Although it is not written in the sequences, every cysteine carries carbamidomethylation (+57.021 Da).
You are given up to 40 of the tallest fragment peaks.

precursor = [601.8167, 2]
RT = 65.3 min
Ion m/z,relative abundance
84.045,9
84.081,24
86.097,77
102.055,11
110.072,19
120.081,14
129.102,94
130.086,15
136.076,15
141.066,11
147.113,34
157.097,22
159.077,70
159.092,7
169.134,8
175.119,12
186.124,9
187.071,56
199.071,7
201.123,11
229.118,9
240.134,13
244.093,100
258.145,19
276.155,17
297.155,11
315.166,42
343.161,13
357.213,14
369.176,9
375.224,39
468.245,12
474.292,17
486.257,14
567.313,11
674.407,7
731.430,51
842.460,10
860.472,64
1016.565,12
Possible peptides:
#1 N[Deamidated]AGVEGSLVVEK, probability 98%
Modified residues: deamidation on N1
Elemental formula: C51H87N13O20
Calculated mass: 1201.6190 Da
Intensity explained: 83%
Cleavages seen: 9 of 11
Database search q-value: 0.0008
Taxon: Dicentrarchus labrax
Peak assignments: 84.045 = immonium E-H2O, 84.081 = immonium K-NH3, 86.097 = immonium L/I, 102.055 = immonium E, 129.102 = y_1-H2O, 130.086 = y_1-NH3, 147.113 = y_1, 157.097 = GV internal, 159.077 = a_2, 187.071 = b_2, 201.123 = SL internal, 229.118 = VE internal, 244.093 = b_3, 258.145 = y_2-H2O, 276.155 = y_2, 315.166 = a_4, 343.161 = b_4, 357.213 = y_3-H2O, 375.224 = y_3, 474.292 = y_4, 674.407 = y_6, 731.430 = y_7, 842.460 = y_8-H2O, 860.472 = y_8, 1016.565 = y_10

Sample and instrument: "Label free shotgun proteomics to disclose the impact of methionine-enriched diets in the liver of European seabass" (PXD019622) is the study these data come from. Origin (species): Dicentrarchus labrax. Recorded for this sample: material: liver; time: 85 days of feeding. The protease here was trypsin. The spectra were recorded on Q Exactive.